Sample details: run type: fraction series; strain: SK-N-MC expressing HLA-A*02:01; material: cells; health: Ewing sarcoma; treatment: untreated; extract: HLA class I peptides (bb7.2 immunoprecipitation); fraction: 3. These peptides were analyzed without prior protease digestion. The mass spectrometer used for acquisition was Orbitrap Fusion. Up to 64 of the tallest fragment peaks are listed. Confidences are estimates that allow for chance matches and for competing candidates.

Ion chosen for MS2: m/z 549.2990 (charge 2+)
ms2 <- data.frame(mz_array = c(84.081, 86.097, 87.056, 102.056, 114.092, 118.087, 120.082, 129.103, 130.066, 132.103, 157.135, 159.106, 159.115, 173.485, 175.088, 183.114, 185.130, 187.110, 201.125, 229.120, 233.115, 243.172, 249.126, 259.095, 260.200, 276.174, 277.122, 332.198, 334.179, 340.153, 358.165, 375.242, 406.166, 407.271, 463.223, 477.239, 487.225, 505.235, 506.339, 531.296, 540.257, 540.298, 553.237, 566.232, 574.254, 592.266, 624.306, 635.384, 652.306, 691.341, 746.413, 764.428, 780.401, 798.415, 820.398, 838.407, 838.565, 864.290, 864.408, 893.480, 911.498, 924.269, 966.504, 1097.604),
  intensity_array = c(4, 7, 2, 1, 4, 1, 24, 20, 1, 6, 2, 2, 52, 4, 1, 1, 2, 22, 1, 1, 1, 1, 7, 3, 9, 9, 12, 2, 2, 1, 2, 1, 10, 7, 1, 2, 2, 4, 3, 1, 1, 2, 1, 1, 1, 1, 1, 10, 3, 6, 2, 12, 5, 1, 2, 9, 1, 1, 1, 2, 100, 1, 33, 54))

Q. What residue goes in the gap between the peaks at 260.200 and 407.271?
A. Gap of 147.071 observed, consistent with residue mass 147.068 for phenylalanine (F).

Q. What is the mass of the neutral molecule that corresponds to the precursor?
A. Result 1096.583 Da; calc: (m/z − 1.00728) × 2.

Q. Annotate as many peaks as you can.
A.
y1: 132.10
y2: 260.20
y3: 407.27
y4: 506.34
y5: 635.38
y6: 764.43
y7: 911.50
b2: 187.11
b3: 334.18
b4: 463.22
b5: 592.27
b6: 691.34
b7: 838.41
b8: 966.50
y1-H2O: 114.09
y2-NH3: 243.17
y6-H2O: 746.41
y7-H2O: 893.48
b5-H2O: 574.25
b7-H2O: 820.40
a2: 159.12
prec-H2O++: 540.30
prec: 1097.60
int(EV-CO): 201.13
int(EV): 229.12
int(FE-CO): 249.13
int(EE): 259.10
int(FK): 276.17
int(FE): 277.12
int(EEV-H2O): 340.15
int(EEV): 358.17
int(VFK): 375.24
int(FEE): 406.17
int(VFEE): 505.24
immonium K-NH3: 84.08
immonium L/I: 86.10
immonium E: 102.06
immonium F: 120.08

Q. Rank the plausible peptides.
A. {"SVFEEVFKL": 0.99}